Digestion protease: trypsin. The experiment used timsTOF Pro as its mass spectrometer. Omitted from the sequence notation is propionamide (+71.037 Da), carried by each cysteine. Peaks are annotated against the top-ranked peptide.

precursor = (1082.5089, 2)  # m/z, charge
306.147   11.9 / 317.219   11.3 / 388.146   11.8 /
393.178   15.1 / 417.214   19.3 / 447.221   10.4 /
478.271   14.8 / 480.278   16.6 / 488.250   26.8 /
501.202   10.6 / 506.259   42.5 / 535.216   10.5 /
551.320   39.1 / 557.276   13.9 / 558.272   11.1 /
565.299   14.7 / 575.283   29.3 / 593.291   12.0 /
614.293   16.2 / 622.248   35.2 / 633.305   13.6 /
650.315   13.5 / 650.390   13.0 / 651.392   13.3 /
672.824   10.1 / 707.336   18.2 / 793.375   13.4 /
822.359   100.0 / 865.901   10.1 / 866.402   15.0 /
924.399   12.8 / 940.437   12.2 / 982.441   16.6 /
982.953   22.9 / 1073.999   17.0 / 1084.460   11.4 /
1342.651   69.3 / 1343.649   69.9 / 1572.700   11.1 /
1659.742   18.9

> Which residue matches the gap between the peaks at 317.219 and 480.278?
The spacing of 163.059 matches tyrosine (Y), whose residue mass is 163.063.

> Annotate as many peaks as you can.
317.22: y3, 393.18: int(SFAS), 417.21: b4-H2O, 480.28: y4, 488.25: b5-H2O, 506.26: b5, 551.32: y5, 557.28: y10-NH3++, 565.30: a6, 575.28: b6-H2O, 593.29: b6, 614.29: y11-H2O++, 650.32: b7, 650.39: y6, 707.34: b8, 822.36: b9, 982.44: y19++, 1074.00: precursor-NH3++, 1342.65: y12, 1343.65: y12 isotope

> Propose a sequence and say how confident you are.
{"SISFASGGDPDTTDYVAYVAK": "99%"}

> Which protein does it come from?
SHC-transforming protein 3 (SHC3, Q92529), residues 252 to 272; the same sequence is also encoded elsewhere (other genes: 1).

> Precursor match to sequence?
Computed m/z 1082.5077, giving +1.1 ppm error.

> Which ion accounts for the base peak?
The signal at m/z 822.359 corresponds to b9, namely the first 9 residues (SISFASGGD), charge 1+.